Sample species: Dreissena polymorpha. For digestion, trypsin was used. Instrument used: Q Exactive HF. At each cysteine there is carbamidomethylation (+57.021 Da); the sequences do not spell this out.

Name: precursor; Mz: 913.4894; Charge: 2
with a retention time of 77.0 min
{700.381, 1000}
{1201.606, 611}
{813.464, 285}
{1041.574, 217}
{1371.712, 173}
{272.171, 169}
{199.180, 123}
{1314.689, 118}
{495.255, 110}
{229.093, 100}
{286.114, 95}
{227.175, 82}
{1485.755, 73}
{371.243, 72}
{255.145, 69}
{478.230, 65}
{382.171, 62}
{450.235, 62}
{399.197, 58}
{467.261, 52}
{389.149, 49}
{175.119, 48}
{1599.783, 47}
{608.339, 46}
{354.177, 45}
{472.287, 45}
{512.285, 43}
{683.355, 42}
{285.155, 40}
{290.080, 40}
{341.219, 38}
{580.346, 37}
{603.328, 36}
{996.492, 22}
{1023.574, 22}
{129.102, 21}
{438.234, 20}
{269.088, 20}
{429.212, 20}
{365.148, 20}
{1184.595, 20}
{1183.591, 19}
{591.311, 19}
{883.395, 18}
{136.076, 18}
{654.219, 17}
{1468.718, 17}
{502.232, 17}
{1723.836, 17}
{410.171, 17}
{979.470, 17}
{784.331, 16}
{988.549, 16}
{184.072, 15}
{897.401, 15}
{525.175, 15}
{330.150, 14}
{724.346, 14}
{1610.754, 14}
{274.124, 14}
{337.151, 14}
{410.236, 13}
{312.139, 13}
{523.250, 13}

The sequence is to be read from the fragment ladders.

Since the precursor at m/z 913.4894 has charge 2+, its neutral mass is 1824.964 Da.

Take water plus a proton (19.018) as the start and read the y series from the C-terminus:
y1 175.119: +156.101 = R
y2 272.171: +97.052 = P
y3 371.243: +99.072 = V
y4 472.287: +101.044 = T
y5 603.328: +131.041 = M
y6 700.381: +97.053 = P
y7 813.464: +113.083 = L/I
y9 1041.574: +228.110 = a mass that would fit D + L/I, or E + V, or M + P
y10 1201.606: +160.032 = C(+57.02)
y11 1314.689: +113.083 = L/I
y12 1371.712: +57.023 = G
y13 1485.755: +114.043 = N
y14 1599.783: +114.028 = N
From the last y ion to the whole peptide (MH+): 226.19 = residues left unassigned

b series, read from the N-terminus, beginning at a proton (1.007):
b2 227.175: +226.168 = tentatively L/I + L/I
b3 341.219: +114.044 = N
b5 512.285: +171.066 = a mass that would fit G + N

Putting the steps together: [gap 226.168]NNGLC[gap 228.110]LPMTVPR. This is not a full sequence. Mass does not tell L from I, so L stands for either.

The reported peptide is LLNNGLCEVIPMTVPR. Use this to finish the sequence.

LL accounts for the 226.168 gap (calc. 226.168).
EV accounts for the 228.110 gap (calc. 228.111).
Its calculated mass is 1824.959 Da, and the precursor gives 1824.964.

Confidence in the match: confident
Peaks accounted for:
ion	m/z
y1	175.119
a2	199.180
b2	227.175
NN internal	229.093
y2-17	255.145
y2	272.171
LC internal	274.124
NGL internal	285.155
NNG internal	286.114
CE internal	290.080
PMT-18 internal	312.139
PMT internal	330.150
b3	341.219
y3	371.243
CEV internal	389.149
LNNG internal	399.197
b4-17	438.234
y4	472.287
b5-17	495.255
LCEV internal	502.232
b5	512.285
y5	603.328
b6-17	608.339
y6-17	683.355
y6	700.381
y7	813.464
y9-18	1023.574
y9	1041.574
y10-18	1183.591
y10-18+i	1184.595
y10	1201.606
y11	1314.689
y12	1371.712
y13-17	1468.718
y13	1485.755
y14	1599.783